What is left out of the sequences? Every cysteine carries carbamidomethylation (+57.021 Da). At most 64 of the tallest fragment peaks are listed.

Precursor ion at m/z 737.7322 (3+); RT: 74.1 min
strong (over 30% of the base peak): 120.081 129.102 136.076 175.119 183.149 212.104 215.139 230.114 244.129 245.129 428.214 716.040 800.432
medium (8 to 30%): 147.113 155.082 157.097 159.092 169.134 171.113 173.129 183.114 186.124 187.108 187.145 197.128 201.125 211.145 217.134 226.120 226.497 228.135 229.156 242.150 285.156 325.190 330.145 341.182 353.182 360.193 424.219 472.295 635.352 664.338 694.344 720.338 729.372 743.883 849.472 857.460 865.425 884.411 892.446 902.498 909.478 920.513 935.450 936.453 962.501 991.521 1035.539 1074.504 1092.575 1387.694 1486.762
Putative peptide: LSSPNIIVTNHDATIYPSLR
Confidence in the match: confident, 99%
Modified residues: none
Molecular formula: C98H159N27O31
Calculated monoisotopic mass: 2210.1695 Da
Mass error: +2.4 ppm
Share of listed intensity explained: 29%
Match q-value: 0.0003
Observed mass: 2210.175 Da
Fragment annotation:
- Y immonium, 136.076
- a2, 173.129
- y1, 175.119
- b2-H2O, 183.114
- b2, 201.125
- y4-NH3^2, 228.135
- y4, 472.295
- y5, 635.352
- y12^2, 694.344
- y13^2, 743.883
- y14^2, 800.432
- y7, 849.472
- y8-H2O, 902.498
- y8, 920.513
- b18^2, 962.501
- y9, 1035.539
- y12, 1387.694
- y13, 1486.762

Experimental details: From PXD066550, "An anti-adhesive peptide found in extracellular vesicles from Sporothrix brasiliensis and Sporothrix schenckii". The sample under study is from Sporothrix sp. Digested with trypsin. Mass spectrometer: Orbitrap Exploris 480. Fragmentation method: HCD.